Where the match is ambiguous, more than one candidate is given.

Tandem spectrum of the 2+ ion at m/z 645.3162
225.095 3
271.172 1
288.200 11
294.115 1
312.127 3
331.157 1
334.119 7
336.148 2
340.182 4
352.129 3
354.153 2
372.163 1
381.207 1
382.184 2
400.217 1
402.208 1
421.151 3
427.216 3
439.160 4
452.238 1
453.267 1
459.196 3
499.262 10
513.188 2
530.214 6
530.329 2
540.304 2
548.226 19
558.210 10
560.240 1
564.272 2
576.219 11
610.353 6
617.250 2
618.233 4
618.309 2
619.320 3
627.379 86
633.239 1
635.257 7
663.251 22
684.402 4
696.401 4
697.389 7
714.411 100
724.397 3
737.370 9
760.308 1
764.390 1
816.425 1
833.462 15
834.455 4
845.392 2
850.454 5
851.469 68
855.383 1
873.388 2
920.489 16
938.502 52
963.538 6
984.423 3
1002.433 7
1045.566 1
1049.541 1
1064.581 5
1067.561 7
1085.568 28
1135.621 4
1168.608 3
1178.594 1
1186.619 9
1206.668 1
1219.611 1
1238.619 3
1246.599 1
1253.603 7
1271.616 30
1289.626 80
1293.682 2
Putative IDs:
1) CTFSHSPIELR	99%
Molecular formula: C56H88N16O17S
Calculated monoisotopic mass: 1288.6234 Da
Precursor error: -4.3 ppm
Share of listed intensity explained: 82%
Bonds covered: 9 of 10
Precursor neutral mass: 1288.618 Da
Peak labels:
225.095 internal SH
271.172 y2-NH3
288.200 y2
312.127 internal SHS
334.119 b3-H2O
340.182 internal PIE
352.129 b3
354.153 internal FSH-H2O
372.163 internal FSH
400.217 y3-NH3
421.151 b4-H2O
427.216 internal SPIE
439.160 b4
453.267 internal PIEL
459.196 internal FSHS
530.329 y4
548.226 a5
558.210 b5-H2O
576.219 b5
610.353 y5-NH3
627.379 y5
635.257 a6
663.251 b6
696.401 y6-H2O
697.389 y6-NH3
714.411 y6
760.308 b7
833.462 y7-H2O
845.392 a8
851.469 y7
855.383 b8-H2O
873.388 b8
920.489 y8-H2O
938.502 y8
984.423 b9-H2O
1002.433 b9
1067.561 y9-H2O
1085.568 y9
1168.608 y10-H2O
1186.619 y10
1289.626 p

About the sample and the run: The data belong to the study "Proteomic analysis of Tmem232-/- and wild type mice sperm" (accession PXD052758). Taxon: Mus musculus. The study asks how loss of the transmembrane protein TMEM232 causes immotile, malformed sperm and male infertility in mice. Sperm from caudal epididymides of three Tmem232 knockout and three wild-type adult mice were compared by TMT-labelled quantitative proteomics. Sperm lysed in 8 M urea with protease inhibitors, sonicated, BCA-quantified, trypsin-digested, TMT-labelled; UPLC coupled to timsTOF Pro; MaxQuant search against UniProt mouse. The sample: material: sperm from caudal epididymis; time: 8 weeks old; multiplexed genotypes: Tmem232 knockout and wild type. Digestion was done with trypsin. Instrument: timsTOF Pro. Fragment m/z values are singly charged equivalents where a charge could be assigned, and as recorded otherwise.